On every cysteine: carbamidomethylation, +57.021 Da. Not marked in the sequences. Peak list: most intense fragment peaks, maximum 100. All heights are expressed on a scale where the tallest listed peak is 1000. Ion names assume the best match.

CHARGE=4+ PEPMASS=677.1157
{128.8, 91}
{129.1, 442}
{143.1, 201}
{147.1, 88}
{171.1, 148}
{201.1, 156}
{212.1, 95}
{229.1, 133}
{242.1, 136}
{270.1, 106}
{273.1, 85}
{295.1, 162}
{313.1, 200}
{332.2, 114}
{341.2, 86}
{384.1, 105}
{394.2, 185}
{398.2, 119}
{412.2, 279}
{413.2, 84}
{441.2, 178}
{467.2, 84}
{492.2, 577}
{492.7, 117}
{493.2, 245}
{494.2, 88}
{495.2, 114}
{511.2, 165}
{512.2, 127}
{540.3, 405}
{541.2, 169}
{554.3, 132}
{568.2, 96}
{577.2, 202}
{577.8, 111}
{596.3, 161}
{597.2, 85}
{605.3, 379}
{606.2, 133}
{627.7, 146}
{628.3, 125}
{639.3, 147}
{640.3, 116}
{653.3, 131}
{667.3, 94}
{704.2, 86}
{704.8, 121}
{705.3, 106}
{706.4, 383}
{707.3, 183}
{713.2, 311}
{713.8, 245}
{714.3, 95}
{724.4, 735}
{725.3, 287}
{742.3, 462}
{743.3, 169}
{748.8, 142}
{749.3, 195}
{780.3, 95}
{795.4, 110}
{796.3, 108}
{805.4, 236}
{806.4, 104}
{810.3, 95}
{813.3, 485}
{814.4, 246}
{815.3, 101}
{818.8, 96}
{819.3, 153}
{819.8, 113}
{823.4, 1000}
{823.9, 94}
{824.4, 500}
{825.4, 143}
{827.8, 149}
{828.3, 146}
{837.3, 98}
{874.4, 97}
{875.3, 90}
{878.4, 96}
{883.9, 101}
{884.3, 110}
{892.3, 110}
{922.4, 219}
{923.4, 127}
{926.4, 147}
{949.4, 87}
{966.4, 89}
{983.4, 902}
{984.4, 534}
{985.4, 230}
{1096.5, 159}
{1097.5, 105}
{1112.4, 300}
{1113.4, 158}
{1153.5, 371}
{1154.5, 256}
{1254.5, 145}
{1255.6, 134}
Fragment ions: 143.1 a2 | 147.1 y1 | 171.1 b2 | 201.1 y2-NH3 | 332.2 y3 | 394.2 b4-H2O | 412.2 b4 | 413.2 b4 M+1 | 492.2 y4 | 605.3 y5 | 606.2 y5 M+1 | 706.4 b8-H2O | 707.3 b8-H2O M+1 | 713.2 y14(2+) | 724.4 b8 | 725.3 b8 M+1 | 742.3 y6 | 743.3 y6 M+1 | 748.8 y15(2+) | 805.4 b18(2+) or b9-H2O | 813.3 y7 | 814.4 y7 M+1 | 823.4 b9 | 827.8 y17(2+) | 892.3 y18(2+) | 922.4 b10 | 923.4 b10 M+1 | 926.4 y8 | 983.4 y9 | 984.4 y9 M+1 | 1096.5 y10 | 1097.5 y10 M+1 | 1153.5 y11 | 1154.5 y11 M+1 | 1254.5 y12 | 1255.6 y12 M+1
Likeliest peptide: GLLKPGGTVVEGTAGNTGIGLAHICNAK
Reliability: 99%
Modified residues: only the fixed ones; Chemical formula: C116H197N35O37S; Intensity explained: 53%; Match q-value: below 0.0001; From protein: cysteine synthase (Tery_4742, Q10VM5); Location: 59-86; Order taken from the database: G1-L2, L3-K4, P5-T8, G12-T13, G15-N16, N26-A27

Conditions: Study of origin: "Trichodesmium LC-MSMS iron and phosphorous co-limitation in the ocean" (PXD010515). Species of origin: Trichodesmium erythraeum IMS101. Proteolytic enzyme: trypsin. Acquired on Orbitrap Fusion. Fragment m/z values are accurate only to about 0.5.